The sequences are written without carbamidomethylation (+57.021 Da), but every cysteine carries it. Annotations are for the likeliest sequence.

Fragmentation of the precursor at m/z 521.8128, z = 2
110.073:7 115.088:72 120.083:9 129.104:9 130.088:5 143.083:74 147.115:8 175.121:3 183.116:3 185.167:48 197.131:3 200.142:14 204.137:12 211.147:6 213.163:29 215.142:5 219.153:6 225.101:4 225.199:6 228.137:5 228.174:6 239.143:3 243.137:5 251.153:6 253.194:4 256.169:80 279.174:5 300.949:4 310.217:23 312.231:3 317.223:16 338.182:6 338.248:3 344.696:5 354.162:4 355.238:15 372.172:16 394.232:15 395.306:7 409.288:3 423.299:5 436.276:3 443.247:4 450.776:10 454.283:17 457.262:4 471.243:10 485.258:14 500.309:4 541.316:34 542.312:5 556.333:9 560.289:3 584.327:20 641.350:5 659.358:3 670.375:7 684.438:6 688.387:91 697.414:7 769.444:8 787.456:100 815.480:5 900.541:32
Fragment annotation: {"y_1 +K": 147.115, "y_2 +G": 204.137, "y_3 +L": 317.223, "y_4 +H": 454.283, "y_5 +S": 541.316, "y_6 +F": 688.387, "y_6++": 344.696, "y_7 +V": 787.456, "y_7++": 394.232, "y_8 +I": 900.541, "y_8++": 450.776, "b_1 +(+43.01)-V": 143.083, "b_2 +I": 256.169, "b_3 +V": 355.238, "y_1-H2O": 129.104, "y_1-NH3": 130.088, "y_4-H2O": 436.276, "y_6-H2O": 670.375, "y_7-H2O": 769.444, "a_1": 115.088, "a_2": 228.174, "int. IV-CO": 185.167, "int. IV": 213.163, "int. SH": 225.101, "int. HL": 251.153, "int. FSH-H2O": 354.162, "int. FSH": 372.172, "int. VFSH": 471.243, "int. FSHL": 485.258, "imm. H": 110.073, "imm. F": 120.083}
Interpretation: (+43.01)-VIVFSHLGK
Estimated confidence: 85%
PTMs: carbamylation on the N-terminus
Formula: C49H79N13O12
Error: +13.3 ppm
Measured neutral mass: 1041.611 Da
Order not fixed by the main ion series: none

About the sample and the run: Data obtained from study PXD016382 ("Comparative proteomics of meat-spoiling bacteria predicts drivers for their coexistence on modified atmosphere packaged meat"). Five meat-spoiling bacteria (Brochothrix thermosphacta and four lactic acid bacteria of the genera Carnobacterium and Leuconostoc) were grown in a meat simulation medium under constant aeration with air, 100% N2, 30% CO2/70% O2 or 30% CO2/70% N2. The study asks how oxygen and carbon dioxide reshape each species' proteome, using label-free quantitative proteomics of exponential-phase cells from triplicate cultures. Proteolysis: trypsin. Peptides were fragmented with HCD and the spectra were recorded on Q Exactive HF-X.